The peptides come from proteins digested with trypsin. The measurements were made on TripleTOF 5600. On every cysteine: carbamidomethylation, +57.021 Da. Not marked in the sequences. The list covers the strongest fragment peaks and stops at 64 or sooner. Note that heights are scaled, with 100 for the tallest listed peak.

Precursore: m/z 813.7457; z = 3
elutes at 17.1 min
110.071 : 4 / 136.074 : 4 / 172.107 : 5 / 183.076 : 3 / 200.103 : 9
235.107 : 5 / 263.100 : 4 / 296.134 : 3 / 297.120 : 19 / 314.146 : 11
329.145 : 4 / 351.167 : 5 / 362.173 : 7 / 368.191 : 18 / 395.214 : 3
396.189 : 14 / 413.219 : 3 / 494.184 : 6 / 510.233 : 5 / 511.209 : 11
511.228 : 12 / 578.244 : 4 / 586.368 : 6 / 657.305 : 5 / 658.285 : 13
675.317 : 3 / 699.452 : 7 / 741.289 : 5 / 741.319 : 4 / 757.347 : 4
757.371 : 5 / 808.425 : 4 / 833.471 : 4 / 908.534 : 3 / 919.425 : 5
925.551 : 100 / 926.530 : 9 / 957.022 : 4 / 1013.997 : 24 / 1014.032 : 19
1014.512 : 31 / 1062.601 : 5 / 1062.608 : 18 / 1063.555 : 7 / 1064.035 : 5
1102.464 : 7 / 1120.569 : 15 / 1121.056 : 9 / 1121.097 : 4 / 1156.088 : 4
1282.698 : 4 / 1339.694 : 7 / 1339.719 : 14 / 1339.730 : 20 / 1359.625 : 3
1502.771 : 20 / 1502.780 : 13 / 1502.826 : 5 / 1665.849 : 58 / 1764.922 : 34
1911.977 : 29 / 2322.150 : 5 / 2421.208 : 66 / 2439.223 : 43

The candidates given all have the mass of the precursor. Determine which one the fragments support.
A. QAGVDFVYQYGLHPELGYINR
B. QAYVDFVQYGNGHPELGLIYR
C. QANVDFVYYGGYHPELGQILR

Selected: C, QANVDFVYYGGYHPELGQILR.

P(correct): 0.99
Fragment annotation:
- Imm-H, 110.071
- Imm-Y, 136.074
- a2, 172.107
- b2-NH3, 183.076
- b2, 200.103
- b3-H2O, 296.134
- b3-NH3, 297.120
- b3, 314.146
- internal-NVD, 329.145
- internal-VDF, 362.173
- b4-NH3, 396.189
- b4, 413.219
- b5-H2O, 510.233
- b5-NH3, 511.209
- y5, 586.368
- b6-H2O, 657.305
- b6-NH3, 658.285
- b6, 675.317
- y6, 699.452
- b7-NH3, 757.347
- y8-NH3, 908.534
- b8-H2O, 919.425
- y8, 925.551
- y17²⁺, 1013.997
- y9, 1062.608
- y18²⁺, 1063.555
- y19²⁺, 1120.569
- y20²⁺, 1156.088
- y11, 1282.698
- y12, 1339.719
- b12-H2O, 1359.625
- y13, 1502.771
- y14, 1665.849
- y15, 1764.922
- y16, 1911.977
- p, 2439.223